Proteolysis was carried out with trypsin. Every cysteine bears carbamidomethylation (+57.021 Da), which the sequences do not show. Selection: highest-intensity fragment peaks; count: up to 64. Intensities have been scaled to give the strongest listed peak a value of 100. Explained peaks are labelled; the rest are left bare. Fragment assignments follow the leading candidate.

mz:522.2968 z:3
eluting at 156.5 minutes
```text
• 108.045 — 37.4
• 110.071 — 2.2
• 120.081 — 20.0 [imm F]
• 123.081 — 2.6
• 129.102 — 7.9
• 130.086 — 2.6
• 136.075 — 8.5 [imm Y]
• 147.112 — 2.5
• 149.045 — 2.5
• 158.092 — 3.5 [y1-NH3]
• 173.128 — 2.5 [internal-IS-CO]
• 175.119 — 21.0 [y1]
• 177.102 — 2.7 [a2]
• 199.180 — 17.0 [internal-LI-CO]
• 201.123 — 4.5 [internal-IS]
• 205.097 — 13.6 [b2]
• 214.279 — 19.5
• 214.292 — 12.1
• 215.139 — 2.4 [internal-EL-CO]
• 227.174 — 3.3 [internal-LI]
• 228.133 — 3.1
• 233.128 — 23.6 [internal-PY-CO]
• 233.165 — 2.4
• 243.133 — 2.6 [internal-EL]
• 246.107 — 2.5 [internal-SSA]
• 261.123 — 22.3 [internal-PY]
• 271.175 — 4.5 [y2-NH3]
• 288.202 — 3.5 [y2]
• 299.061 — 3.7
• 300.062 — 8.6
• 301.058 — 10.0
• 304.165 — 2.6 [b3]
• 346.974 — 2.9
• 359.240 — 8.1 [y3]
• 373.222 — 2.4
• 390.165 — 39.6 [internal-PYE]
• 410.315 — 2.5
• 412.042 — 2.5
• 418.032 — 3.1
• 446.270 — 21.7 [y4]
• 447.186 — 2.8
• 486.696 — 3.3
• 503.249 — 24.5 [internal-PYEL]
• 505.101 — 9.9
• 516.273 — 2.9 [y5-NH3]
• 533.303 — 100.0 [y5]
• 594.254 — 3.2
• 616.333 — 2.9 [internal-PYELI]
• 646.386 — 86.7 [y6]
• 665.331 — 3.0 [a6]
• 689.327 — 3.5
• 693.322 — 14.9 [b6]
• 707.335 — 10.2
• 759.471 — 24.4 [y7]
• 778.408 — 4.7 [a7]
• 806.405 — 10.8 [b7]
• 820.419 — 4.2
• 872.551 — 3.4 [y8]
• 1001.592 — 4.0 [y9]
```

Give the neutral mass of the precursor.
That works out to 1563.869 Da: (m/z − 1.00728) × 3.

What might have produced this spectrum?
FGVPYELIISSALR (prob. 0.99)